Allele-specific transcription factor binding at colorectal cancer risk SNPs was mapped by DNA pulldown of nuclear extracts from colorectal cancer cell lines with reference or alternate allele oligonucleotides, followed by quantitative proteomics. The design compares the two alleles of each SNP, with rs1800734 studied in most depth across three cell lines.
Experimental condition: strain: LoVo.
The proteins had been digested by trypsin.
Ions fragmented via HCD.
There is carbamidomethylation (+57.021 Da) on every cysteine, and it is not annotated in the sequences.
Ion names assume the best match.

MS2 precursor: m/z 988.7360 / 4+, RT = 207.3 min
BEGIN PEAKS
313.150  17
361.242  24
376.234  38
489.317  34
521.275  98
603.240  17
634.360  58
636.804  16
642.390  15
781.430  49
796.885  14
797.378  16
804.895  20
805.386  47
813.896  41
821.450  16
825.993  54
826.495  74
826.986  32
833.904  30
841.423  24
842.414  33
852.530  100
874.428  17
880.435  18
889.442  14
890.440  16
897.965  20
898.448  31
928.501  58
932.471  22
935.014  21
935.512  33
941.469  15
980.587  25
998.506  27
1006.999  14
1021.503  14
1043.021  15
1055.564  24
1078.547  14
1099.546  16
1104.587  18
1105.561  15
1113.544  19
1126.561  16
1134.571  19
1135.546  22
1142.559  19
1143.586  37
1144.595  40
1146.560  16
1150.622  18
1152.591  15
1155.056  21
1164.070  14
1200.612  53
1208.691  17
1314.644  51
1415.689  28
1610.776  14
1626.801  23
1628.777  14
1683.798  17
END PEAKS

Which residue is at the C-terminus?
Lysine, symbol K.

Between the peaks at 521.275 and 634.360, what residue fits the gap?
The two peaks differ by 113.085; this matches leucine or isoleucine (L/I), residue mass 113.084.

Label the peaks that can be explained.
y3 361.242
y4 521.275
y5 634.360
y6 781.430
y7 928.501
y9 1143.586
y10 1200.612
y11 1314.644
y12 1415.689
y14 1626.801
y14^2 813.896
y15 1683.798
y15^2 842.414
b9 1135.546
b10^2 636.804
b15^2 841.423
b16^2 897.965
b17^2 941.469
b18^2 1006.999
b20^2 1099.546
y9-NH3 1126.561
y14-H2O^2 804.895
y14-NH3^2 805.386
y15-NH3^2 833.904
b16-NH3^2 889.442
b17-H2O^2 932.471
b22-NH3^2 1155.056
PNT internal 313.150
PDENF internal 603.240
y9 13C 1144.595

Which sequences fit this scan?
(carb)-FPDENFTLKHVGPGVLSMANAGPNTNGSQFFICTIK - 0.98

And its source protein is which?
Peptidyl-prolyl cis-trans isomerase F, mitochondrial (PPIF, P30405), residues 125 to 160.

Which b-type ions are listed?
b9, b10, b15, b16, b17, b18 and b20.